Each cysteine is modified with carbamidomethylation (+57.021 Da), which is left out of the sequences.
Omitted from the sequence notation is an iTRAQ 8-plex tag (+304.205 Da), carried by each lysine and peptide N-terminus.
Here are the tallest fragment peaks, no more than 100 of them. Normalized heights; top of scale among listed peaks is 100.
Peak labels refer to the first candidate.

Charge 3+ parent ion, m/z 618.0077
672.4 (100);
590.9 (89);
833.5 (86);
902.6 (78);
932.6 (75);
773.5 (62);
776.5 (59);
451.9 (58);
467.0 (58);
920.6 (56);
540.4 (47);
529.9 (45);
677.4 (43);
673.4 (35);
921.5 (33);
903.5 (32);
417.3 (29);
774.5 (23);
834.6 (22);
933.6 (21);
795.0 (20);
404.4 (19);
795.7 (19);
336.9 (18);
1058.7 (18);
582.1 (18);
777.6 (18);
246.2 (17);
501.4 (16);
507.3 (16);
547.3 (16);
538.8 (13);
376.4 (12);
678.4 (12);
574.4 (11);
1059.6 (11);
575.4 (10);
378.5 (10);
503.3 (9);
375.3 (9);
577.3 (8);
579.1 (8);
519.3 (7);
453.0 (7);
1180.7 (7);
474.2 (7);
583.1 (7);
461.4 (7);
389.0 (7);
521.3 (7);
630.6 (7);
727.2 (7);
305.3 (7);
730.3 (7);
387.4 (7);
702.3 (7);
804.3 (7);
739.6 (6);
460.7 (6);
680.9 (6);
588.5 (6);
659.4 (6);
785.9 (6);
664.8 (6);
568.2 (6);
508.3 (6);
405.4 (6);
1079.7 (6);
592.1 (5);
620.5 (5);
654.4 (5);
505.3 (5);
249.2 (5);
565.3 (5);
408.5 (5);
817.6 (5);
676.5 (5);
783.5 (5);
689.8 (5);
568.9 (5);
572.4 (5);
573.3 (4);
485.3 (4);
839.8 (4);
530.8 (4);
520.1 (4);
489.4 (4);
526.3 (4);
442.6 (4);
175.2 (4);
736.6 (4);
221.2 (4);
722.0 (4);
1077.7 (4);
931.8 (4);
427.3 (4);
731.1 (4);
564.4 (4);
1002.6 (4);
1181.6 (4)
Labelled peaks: 175.2 y1; 246.2 y2; 336.9 y6++; 375.3 y3; 378.5 y7-H2O++; 387.4 y7++; 417.3 b6++; 467.0 b7++; 474.2 y4; 501.4 y9-H2O++; 507.3 b2; 508.3 b2 isotope; 538.8 y10++; 540.4 b8++; 575.4 y5; 582.1 b9-H2O++; 588.5 y11++; 590.9 b9++; 620.5 b3; 654.4 y6-H2O; 659.4 b4-H2O; 672.4 y6; 677.4 b4; 678.4 b4 isotope; 773.5 y7; 774.5 y7 isotope; 776.5 b5; 777.6 b5 isotope; 795.0 b13-H2O++; 833.5 b6; 834.6 b6 isotope; 920.6 y8; 921.5 y8 isotope; 932.6 b7; 933.6 b7 isotope; 1079.7 b8; 1180.7 b9; 1181.6 b9 isotope
Potential peptides:
1) SDLGVGVFTPTVEAR, 99%
Mods: only the fixed ones
Backbone bonds with an ion: 13 of 14
Stretches of unproven order: S1-D2

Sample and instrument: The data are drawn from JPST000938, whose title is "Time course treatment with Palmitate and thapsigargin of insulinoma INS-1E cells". This sample is of Rattus rattus origin. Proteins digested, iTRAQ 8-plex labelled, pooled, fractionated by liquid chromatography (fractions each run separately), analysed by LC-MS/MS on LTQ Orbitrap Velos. The sample: material: INS-1E insulinoma cells; strain: INS-1E. Proteolysis: trypsin. The fragmentation method was CID, and the measurements were made on LTQ Orbitrap Velos. Expect fragment mass errors of up to 0.5 m/z.